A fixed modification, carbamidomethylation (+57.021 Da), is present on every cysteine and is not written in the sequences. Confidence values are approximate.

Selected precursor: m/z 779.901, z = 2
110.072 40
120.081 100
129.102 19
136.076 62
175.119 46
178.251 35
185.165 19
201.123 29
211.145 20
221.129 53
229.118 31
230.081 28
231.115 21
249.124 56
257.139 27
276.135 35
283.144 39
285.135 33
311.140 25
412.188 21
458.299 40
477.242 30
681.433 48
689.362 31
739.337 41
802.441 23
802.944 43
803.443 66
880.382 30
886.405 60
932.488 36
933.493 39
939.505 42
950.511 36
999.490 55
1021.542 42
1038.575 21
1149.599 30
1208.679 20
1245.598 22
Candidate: YFVQAFSNLLNSR, 0.90
Molecular formula: C72H107N19O20 | Share of listed intensity explained: 40% | Bonds covered: 6 of 12 | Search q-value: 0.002 | Protein's organism: Moorella thermoacetica | Order not fixed by the main ion series: Y1-F2, S7-S12
What each peak is:
  175.119 y1
  803.443 y7
  950.511 y8
  1021.542 y9
  1149.599 y10
  311.140 b2
  932.488 y8-H2O
  933.493 y8-NH3
  689.362 y12-H2O^2+
  739.337 b6-NH3
  283.144 a2
  120.081 F immonium
  136.076 Y immonium
Probably co-isolated: TFYM(+15.99)LFFDNSTR (2+), giving b2 249.124, b3 412.188, y4 477.242, y7 886.405, y8 999.490

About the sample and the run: The sample was sourced from Moorella thermoacetica ATCC 39073. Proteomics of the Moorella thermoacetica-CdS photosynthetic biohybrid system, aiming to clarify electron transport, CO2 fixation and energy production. Sample conditions: strain: ATCC 39073. The protease here was trypsin. Mass spectrometer Orbitrap Fusion Lumos, fragmentation HCD.